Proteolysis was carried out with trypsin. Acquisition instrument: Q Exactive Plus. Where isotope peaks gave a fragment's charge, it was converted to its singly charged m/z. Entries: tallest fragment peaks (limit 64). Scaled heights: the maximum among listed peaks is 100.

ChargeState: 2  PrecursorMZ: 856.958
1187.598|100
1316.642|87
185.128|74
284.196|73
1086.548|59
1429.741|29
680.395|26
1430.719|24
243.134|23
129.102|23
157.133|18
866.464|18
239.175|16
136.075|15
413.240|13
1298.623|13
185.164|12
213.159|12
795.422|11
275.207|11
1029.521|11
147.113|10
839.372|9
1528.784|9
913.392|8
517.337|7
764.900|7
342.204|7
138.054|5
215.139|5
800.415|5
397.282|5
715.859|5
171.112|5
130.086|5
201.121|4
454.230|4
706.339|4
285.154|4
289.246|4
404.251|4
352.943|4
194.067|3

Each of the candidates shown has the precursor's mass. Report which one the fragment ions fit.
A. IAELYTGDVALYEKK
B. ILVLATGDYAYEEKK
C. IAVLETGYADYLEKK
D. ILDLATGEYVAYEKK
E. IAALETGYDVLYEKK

Best fit: C
b and y ions matched: 8 for A, 4 for B, 18 for C, 8 for D and 8 for E.

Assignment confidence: confident
What each peak is: 147.113 = y1, 275.207 = y2, 404.251 = y3, 517.337 = y4, 680.395 = y5, 795.422 = y6, 866.464 = y7, 1029.521 = y8, 1086.548 = y9, 1187.598 = y10, 1316.642 = y11, 1429.741 = y12, 1528.784 = y13, 764.900 = y13++, 800.415 = y14++, 185.128 = b2, 284.196 = b3, 397.282 = b4, 129.102 = y1-H2O, 130.086 = y1-NH3, 1298.623 = y11-H2O, 157.133 = a2, 171.112 = int. AV, 185.164 = int. VL-CO, 213.159 = int. VL, 215.139 = int. LE-CO, 243.134 = int. LE, 342.204 = int. VLE, 413.240 = int. AVLE, 136.075 = imm Y